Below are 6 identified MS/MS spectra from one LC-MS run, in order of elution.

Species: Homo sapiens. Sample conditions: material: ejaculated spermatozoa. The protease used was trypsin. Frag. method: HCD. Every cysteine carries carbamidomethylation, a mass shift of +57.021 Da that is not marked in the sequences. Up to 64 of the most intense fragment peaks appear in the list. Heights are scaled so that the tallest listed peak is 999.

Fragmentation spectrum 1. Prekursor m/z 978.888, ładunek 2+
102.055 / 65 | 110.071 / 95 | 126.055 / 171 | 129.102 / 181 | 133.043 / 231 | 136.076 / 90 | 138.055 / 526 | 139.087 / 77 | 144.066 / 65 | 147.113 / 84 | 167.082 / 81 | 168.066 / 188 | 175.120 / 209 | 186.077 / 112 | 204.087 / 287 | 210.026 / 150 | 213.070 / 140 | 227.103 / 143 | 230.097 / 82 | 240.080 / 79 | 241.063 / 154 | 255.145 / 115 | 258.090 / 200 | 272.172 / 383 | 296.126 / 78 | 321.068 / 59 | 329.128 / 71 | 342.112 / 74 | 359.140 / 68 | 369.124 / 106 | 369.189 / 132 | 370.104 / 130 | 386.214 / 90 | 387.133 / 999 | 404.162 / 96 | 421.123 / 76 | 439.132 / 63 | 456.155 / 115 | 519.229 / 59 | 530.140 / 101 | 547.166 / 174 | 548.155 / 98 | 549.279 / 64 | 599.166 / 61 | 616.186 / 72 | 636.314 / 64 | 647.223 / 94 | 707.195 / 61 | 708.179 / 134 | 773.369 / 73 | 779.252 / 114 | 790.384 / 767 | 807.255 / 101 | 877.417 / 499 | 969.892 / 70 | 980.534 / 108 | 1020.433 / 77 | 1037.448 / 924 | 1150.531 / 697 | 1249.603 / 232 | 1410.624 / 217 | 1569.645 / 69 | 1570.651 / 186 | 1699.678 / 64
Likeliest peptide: CPECCVICSPGSYNPR with an M+1 precursor
Match confidence: 0.90
Other candidates: nothing close
Modifications: only the fixed ones
Share of listed intensity explained: 60%
Residues whose order the peaks leave open: C1-P2, P10-G11
Identified fragments:
102.06  immonium E
133.04  a1
136.08  immonium Y
175.12  y1
227.10  int. PE
230.10  a2
240.08  b2-H2O
255.15  y2-NH3
258.09  b2
272.17  y2
321.07  int. CC
359.14  a3
369.12  b3-H2O
369.19  y3-NH3
386.21  y3
387.13  b3
519.23  y9²⁺
547.17  b4
549.28  y4
636.31  y5
707.20  b5
790.38  y7
877.42  y8
969.89  prec-NH3²⁺
1020.43  y9-NH3
1037.45  y9
1150.53  y10
1249.60  y11

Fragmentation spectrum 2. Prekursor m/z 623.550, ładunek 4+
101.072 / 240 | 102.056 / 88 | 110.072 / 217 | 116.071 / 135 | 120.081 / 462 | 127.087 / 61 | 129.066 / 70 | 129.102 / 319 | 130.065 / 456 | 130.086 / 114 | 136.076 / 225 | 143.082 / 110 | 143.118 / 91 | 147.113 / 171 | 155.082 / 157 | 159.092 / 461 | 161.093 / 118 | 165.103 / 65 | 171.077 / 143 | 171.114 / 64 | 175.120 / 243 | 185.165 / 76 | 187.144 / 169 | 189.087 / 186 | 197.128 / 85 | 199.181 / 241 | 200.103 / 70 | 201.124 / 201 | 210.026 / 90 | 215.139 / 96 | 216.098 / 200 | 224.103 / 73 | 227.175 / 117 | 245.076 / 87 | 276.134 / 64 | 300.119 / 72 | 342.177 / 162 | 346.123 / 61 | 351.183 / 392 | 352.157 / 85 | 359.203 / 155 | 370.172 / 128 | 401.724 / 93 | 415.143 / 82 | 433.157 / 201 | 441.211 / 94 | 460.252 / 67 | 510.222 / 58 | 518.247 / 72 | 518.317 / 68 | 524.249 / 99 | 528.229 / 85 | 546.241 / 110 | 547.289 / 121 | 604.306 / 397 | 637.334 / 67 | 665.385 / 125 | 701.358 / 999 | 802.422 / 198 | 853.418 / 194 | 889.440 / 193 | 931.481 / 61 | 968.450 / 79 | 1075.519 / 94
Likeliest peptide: STEDLPGSQATLSQWSTPGSTPSR with an M+1 precursor
Match confidence: 0.90
Other candidates: nothing close
Modifications: none
Share of listed intensity explained: 59%
Residues whose order the peaks leave open: S1-T2, E3-D4, P6-Q14, S16-T17, P22-S23
Identified fragments:
101.07  immonium Q
102.06  immonium E
127.09  int. PG-CO
155.08  int. PG
159.09  immonium W
161.09  a2
171.08  b2-H2O
175.12  y1
187.14  int. TL-CO
189.09  b2
197.13  int. TL-H2O
200.10  int. QA
201.12  int. LS
215.14  int. TL
216.10  int. SQ
245.08  int. ED
300.12  b3-H2O
342.18  y3-NH3
346.12  int. TED
351.18  y7²⁺
359.20  y3
370.17  int. PGSQ
415.14  b4-H2O
433.16  b4
441.21  int. PGSQA
460.25  y4
518.25  a5
528.23  b5-H2O
546.24  b5
547.29  y5
604.31  y6
701.36  y7
889.44  y9
1075.52  y10

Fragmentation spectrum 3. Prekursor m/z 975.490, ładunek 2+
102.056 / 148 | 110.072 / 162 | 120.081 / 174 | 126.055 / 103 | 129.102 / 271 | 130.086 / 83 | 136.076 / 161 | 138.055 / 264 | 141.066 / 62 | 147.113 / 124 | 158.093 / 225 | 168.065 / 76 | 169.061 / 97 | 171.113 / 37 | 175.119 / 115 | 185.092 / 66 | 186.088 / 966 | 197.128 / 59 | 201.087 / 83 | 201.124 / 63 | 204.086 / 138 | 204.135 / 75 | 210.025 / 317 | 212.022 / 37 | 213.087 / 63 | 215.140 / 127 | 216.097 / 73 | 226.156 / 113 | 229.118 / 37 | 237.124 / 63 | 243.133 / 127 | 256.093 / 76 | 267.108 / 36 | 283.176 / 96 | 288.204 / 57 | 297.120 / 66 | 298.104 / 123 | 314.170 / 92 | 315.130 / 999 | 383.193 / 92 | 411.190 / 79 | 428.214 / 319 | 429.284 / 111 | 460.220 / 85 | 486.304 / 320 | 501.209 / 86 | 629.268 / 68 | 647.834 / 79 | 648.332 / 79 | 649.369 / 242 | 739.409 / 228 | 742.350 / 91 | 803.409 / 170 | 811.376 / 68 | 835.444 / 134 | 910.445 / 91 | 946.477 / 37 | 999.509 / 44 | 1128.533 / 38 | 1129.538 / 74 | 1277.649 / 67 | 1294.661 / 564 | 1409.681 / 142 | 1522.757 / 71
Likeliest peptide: NAELIDPSFQWYGPKGK
Match confidence: 0.99
Other candidates: nothing close
Modifications: none
Share of listed intensity explained: 71%
Residues whose order the peaks leave open: N1-A2, P7-Q10, P14-K15
Identified fragments:
102.06  immonium E
120.08  immonium F
129.10  y1-H2O
130.09  y1-NH3
136.08  immonium Y
147.11  y1
158.09  a2
169.06  b2-NH3
185.09  int. PS
186.09  b2
201.09  int. AE
201.12  int. ID-CO
204.14  y2
213.09  int. DP
215.14  int. EL-CO
226.16  int. PK
229.12  int. ID
243.13  int. EL
283.18  int. GPK
297.12  b3-H2O
298.10  b3-NH3
314.17  int. AEL
315.13  b3
411.19  b4-NH3
428.21  b4
429.28  y4
460.22  int. PSFQ
486.30  y5
647.83  y11²⁺
648.33  y11²⁺ isotope
649.37  y6
835.44  y7
946.48  y8-NH3
1277.65  y11-NH3
1294.66  y11
1409.68  y12
1522.76  y13

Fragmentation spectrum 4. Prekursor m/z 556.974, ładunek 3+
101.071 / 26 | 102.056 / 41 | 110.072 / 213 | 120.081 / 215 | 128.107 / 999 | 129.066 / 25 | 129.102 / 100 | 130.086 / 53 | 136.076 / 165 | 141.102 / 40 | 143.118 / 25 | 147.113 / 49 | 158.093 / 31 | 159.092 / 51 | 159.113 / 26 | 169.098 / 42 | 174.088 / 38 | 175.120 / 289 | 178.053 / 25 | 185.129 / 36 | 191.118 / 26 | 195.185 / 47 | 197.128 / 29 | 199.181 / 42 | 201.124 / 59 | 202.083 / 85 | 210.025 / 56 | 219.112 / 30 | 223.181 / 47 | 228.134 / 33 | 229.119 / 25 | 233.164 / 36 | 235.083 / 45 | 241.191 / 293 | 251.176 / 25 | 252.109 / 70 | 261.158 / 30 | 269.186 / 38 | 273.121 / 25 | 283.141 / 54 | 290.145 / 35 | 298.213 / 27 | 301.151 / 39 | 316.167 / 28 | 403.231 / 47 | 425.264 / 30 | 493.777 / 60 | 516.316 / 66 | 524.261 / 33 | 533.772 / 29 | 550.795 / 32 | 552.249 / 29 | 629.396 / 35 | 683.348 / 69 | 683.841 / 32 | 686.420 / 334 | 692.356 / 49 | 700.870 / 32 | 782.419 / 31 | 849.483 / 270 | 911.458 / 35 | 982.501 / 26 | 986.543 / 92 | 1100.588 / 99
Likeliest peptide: (+42.01)-LINSVNHYGLLIDR
Match confidence: 0.99
Other candidates: nothing close
Modifications: acetylation on the N-terminus
Share of listed intensity explained: 71%
Residues whose order the peaks leave open: L1-I2, N3-V5
Identified fragments:
110.07  immonium H
128.11  a1
136.08  immonium Y
158.09  y1-NH3
174.09  int. NS-CO
175.12  y1
201.12  int. ID-CO
202.08  int. NS
228.13  int. IN
229.12  int. ID
241.19  a2
251.18  b2-H2O
252.11  int. NH
269.19  b2
273.12  y2-NH3
283.14  int. NSV-H2O
290.15  y2
301.15  int. NSV
403.23  y3
493.78  y8²⁺
516.32  y4
550.80  y9²⁺
629.40  y5
686.42  y6
692.36  y12-NH3²⁺
700.87  y12²⁺
849.48  y7
986.54  y8
1100.59  y9

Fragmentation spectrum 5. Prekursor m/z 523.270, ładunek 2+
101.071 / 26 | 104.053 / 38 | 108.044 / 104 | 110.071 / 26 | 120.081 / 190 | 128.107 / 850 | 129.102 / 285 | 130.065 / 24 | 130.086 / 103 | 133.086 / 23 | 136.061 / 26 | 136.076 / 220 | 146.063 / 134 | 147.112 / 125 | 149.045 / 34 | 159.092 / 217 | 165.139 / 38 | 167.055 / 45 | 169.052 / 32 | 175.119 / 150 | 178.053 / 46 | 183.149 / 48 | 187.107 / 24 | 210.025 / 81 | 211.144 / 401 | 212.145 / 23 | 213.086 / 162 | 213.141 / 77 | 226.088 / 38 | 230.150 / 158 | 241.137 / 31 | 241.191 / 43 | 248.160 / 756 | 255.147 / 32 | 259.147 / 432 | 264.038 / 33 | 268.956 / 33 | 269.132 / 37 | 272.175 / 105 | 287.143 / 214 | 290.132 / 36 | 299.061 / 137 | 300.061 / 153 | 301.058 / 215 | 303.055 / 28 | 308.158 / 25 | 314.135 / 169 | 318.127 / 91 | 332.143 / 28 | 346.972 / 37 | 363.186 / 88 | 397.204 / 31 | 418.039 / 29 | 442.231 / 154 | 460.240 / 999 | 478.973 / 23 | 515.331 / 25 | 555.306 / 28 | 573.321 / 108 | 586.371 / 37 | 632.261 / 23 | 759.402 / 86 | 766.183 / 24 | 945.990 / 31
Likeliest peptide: (+42.01)-LMWIPDTK
Match confidence: 0.90
Other candidates: nothing close
Modifications: acetylation on the N-terminus
Share of listed intensity explained: 69%
Residues whose order the peaks leave open: L1-M2
Identified fragments:
104.05  immonium M
128.11  a1
129.10  y1-H2O
130.09  y1-NH3
147.11  y1
159.09  immonium W
183.15  int. IP-CO
211.14  int. IP
213.09  int. PD
230.15  y2-H2O
248.16  y2
259.15  a2
269.13  b2-H2O
287.14  b2
290.13  int. MW-CO
314.14  int. PDT
318.13  int. MW
363.19  y3
442.23  y4-H2O
460.24  y4
555.31  y5-H2O
573.32  y5
759.40  y6

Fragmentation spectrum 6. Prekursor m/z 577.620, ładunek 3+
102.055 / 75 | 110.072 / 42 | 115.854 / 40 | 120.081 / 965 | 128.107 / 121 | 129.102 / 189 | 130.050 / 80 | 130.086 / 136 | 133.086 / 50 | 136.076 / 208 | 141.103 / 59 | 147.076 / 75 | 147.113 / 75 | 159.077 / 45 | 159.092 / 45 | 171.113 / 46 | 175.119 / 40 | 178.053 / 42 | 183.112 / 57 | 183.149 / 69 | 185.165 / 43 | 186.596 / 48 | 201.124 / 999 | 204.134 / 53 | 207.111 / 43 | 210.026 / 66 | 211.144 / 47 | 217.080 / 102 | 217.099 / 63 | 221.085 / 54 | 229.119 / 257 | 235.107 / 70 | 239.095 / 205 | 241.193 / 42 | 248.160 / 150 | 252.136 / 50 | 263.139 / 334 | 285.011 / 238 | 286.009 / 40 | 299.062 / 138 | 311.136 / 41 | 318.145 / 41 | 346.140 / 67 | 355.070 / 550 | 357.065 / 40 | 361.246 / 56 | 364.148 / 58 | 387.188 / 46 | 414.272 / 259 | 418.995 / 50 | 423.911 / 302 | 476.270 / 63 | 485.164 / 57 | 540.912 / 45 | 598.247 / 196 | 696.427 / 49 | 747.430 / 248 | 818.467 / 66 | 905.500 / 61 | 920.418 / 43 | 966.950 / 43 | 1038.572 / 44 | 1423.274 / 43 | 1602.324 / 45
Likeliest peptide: DIFSEFSSAGLTDITK
Match confidence: 0.99
Other candidates: nothing close
Modifications: none
Share of listed intensity explained: 42%
Residues whose order the peaks leave open: D1-I2, F3-S7, G10-T12
Identified fragments:
102.06  immonium E
120.08  immonium F
129.10  y1-H2O
130.09  y1-NH3
147.11  y1
201.12  a2
229.12  b2
248.16  y2
361.25  y3
387.19  int. GLTD
476.27  y4
747.43  y7
818.47  y8
905.50  y9